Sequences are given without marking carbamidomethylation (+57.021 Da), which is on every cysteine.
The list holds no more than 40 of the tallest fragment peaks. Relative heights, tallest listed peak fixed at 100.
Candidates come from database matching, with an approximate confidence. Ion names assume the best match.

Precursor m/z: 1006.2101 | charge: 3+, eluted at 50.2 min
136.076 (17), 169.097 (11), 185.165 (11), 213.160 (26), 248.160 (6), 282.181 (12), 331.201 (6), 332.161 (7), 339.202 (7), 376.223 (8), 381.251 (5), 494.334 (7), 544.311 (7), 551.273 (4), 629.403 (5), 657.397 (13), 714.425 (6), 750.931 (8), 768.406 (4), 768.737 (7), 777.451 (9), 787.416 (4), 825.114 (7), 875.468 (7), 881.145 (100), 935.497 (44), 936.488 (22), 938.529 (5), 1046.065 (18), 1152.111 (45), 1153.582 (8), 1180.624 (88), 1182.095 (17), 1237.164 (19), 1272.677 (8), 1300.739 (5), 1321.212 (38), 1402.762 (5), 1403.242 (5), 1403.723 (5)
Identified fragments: immonium Y = 136.076 | int PA = 169.097 | a2 = 185.165 | b2 = 213.160 | y2 = 248.160 | int PAL = 282.181 | int YPA = 332.161 | int PALG = 339.202 | b3 = 376.223 | b5 = 544.311 | a6 = 629.403 | b6 = 657.397 | b7 = 714.425 | y14(2+) = 750.931 | y7 = 777.451 | y26(3+) = 881.145 | y27(3+) = 935.497 | y17(2+) = 938.529 | y20(2+) = 1046.065 | y22(2+) = 1152.111 | y23(2+) = 1180.624 | y24(2+) = 1237.164 | y25(2+) = 1272.677 | y12 = 1300.739 | y26(2+) = 1321.212
Interpretation: VLYPALGPDGSALFDTVPRAAQPGYLVTK (prob. 90%)
PTMs: none
Theoretical neutral mass: 3015.6070 Da
Residues the ladder does not order: V1-L2, P8-D9, G10-A12, L13-D15, T16-V17, P18-Q22, P23-V27, T28-K29

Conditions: Sample details: run type: standard. Fragmentation technique: HCD. Sample: chemically synthesised peptides.